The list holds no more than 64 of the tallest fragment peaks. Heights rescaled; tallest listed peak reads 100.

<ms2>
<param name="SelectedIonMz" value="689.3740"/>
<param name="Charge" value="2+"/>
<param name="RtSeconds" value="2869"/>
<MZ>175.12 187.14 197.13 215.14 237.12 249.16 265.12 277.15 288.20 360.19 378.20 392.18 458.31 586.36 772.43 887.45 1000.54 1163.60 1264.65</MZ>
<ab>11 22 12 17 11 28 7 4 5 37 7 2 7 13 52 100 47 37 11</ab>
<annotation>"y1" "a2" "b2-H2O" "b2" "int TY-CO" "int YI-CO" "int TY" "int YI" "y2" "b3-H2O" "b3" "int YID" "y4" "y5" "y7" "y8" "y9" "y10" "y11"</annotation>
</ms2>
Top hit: ITYIDGEQGILR
Reliability: 0.99
Theoretical neutral mass: 1376.7300 Da | Error: +2.5 ppm | Matched intensity: 100% | Backbone bonds with an ion: 9 of 11 | Measured neutral mass: 1376.733 Da | Stretches of unproven order: G6-E7, G9-I10

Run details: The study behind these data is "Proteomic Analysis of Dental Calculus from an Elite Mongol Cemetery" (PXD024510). Conditions of this sample: organism: Homo sapiens; material: dental calculus (archaeological); extract: SP3 protein extraction, trypsin digest. Proteolysis was carried out with trypsin. Acquired on Q Exactive.